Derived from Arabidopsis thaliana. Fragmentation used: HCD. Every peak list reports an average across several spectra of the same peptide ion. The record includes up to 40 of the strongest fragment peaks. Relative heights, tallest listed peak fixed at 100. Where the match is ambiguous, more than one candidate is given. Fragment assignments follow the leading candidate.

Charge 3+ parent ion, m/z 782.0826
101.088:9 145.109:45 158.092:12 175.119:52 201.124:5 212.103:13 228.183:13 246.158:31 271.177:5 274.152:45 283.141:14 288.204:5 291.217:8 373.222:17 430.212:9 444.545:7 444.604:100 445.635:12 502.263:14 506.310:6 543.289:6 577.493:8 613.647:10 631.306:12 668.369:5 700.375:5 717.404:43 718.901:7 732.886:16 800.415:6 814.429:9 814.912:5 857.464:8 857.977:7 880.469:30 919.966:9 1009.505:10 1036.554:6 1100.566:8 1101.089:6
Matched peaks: 175.119 y1 +R; 288.204 y2 +I; 506.310 y4 +AF; 717.404 y6 +PN; 880.469 y7 +Y; 1009.505 y8 +E; 857.464 y11^2 +C(cam)K(itraq4)K(itraq4); 274.152 b1 +(itraq4)-E; 373.222 b2 +V; 502.263 b3 +E; 631.306 b4 +E; 668.369 b7^2 +C(cam)K(itraq4)K(itraq4); 732.886 b8^2 +E; 814.429 b9^2 +Y; 919.966 b11^2 +PN; 158.092 y1-17; 271.177 y2-17; 700.375 y6-17; 246.158 a1; 212.103 int(PN); 283.141 int(PNA); 430.212 int(PNAF); 543.289 int(PNAFI); 145.109 intact tag; 857.977 y11^2 iso1
Peptide call: (itraq4)-EVEEC(cam)K(itraq4)K(itraq4)EYPNAFIR
Assignment confidence: high, 99%
Not ruled out: none
PTMs: an iTRAQ 4-plex tag on the N-terminus, carbamidomethylation on C5, an iTRAQ 4-plex tag on K6 and an iTRAQ 4-plex tag on K7; Elemental formula: C96[13C]9H166N25[15N]3O30S; Monoisotopic mass: 2343.2258 Da; Matched intensity: 67%; Backbone bonds with an ion: 10 of 14; From protein: Ribulose bisphosphate carboxylase small subunit 1A, chloroplastic (RBCS-1A, P10795); Position in protein: 141-155; Organism: Arabidopsis thaliana